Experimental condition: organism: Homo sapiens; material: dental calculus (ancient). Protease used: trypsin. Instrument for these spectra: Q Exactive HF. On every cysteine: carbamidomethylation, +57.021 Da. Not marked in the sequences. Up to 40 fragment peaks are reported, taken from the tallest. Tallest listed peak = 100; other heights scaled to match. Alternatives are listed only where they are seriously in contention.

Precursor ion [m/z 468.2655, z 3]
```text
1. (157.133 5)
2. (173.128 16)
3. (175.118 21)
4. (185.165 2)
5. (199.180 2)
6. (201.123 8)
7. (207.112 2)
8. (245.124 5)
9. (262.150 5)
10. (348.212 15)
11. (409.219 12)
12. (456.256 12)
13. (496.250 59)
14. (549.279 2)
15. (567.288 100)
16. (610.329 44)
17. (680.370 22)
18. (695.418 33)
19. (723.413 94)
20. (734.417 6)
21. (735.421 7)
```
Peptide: LARN(+0.98)PGLIASFSR - probable, 95%
Calculated mass: 1401.7728 Da; Error: +1.3 ppm; Explained intensity: 87%; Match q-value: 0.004; Observed mass: 1401.775 Da; Residues the ladder does not order: L1-N4, P5-G6
Explained peaks:
mz,ion
567.288,y5
723.413,b7
496.250,y4
610.329,b6
695.418,a7
680.370,y6
175.118,y1
409.219,y3
456.256,b4
157.133,a2
245.124,y2-NH3
262.150,y2
549.279,y5-H2O